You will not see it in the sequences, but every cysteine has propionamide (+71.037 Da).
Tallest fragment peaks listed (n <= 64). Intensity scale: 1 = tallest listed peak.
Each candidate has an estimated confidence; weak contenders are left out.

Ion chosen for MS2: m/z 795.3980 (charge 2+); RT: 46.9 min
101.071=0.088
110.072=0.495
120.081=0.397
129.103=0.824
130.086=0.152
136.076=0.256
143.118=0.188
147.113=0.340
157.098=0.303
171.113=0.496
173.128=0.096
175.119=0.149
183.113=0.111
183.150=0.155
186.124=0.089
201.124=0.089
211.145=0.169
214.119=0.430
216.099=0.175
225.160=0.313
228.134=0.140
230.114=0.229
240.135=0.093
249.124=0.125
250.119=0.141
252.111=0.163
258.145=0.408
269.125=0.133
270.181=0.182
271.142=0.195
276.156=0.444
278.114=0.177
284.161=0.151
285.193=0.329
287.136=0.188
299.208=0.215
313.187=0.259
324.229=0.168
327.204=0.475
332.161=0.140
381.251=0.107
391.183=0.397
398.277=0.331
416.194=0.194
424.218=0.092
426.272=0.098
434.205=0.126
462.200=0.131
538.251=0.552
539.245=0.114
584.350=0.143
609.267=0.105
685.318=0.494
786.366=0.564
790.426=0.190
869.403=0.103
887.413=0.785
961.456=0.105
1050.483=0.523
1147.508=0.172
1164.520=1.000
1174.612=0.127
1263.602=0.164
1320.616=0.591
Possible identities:
- LGVGVNYTTFFDEK	0.99
Precursor mass error: +2.6 ppm; Cleavages seen: 12 of 13; Neutral mass: 1588.781 Da; Residues the ladder does not order: L1-G2
Peak assignments:
101.071=0.088 "?"
110.072=0.495 "?"
120.081=0.397 "immonium F"
129.103=0.824 "y1-H2O"
130.086=0.152 "y1-NH3"
136.076=0.256 "immonium Y"
143.118=0.188 "a2"
147.113=0.340 "y1"
157.098=0.303 "internal GV"
171.113=0.496 "b2"
173.128=0.096 "?"
175.119=0.149 "?"
183.113=0.111 "?"
183.150=0.155 "?"
186.124=0.089 "internal VN-CO"
201.124=0.089 "?"
211.145=0.169 "?"
214.119=0.430 "internal VN"
216.099=0.175 "?"
225.160=0.313 "?"
228.134=0.140 "?"
230.114=0.229 "?"
240.135=0.093 "?"
249.124=0.125 "internal TF"
250.119=0.141 "internal NY-CO"
252.111=0.163 "?"
258.145=0.408 "y2-H2O"
269.125=0.133 "?"
270.181=0.182 "b3"
271.142=0.195 "internal GVN"
276.156=0.444 "y2"
278.114=0.177 "internal NY"
284.161=0.151 "?"
285.193=0.329 "?"
287.136=0.188 "?"
299.208=0.215 "a4"
313.187=0.259 "internal GVGV"
324.229=0.168 "?"
327.204=0.475 "b4"
332.161=0.140 "?"
381.251=0.107 "?"
391.183=0.397 "y3"
398.277=0.331 "a5"
416.194=0.194 "?"
424.218=0.092 "?"
426.272=0.098 "b5"
434.205=0.126 "internal GVNY"
462.200=0.131 "?"
538.251=0.552 "y4"
539.245=0.114 "?"
584.350=0.143 "?"
609.267=0.105 "?"
685.318=0.494 "y5"
786.366=0.564 "y6"
790.426=0.190 "?"
869.403=0.103 "y7-H2O"
887.413=0.785 "y7"
961.456=0.105 "?"
1050.483=0.523 "y8"
1147.508=0.172 "y9-NH3"
1164.520=1.000 "y9"
1174.612=0.127 "?"
1263.602=0.164 "y10"
1320.616=0.591 "y11"

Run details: For digestion, trypsin was used. The spectra were recorded on Q Exactive.